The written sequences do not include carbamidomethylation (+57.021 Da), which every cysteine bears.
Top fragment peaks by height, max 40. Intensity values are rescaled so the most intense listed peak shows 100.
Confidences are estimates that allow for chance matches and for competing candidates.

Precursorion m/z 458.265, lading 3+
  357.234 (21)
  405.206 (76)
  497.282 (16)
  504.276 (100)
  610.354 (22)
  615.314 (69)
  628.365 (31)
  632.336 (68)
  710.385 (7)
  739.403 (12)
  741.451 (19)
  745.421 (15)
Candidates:
1) KKEIELQVTER [0.90]
Elemental formula: C59H105N17O20
Calculated monoisotopic mass: 1371.7722 Da
Bond coverage: 4 of 10
Precursor neutral mass: 1371.773 Da
Residues the ladder does not order: K1-E5, T9-R11
What each peak is:
m/z 405.206: y3
m/z 504.276: y4
m/z 610.354: b5-H2O
m/z 615.314: y5-NH3
m/z 628.365: b5
m/z 632.336: y5
m/z 741.451: b6
m/z 745.421: y6

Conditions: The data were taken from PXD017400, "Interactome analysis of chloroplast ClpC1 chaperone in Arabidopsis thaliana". Sample source (organism): Arabidopsis thaliana. Sample details: material: rosette leaf, StrepTactin affinity eluate. Cleaved with trypsin. Source instrument: Q Exactive.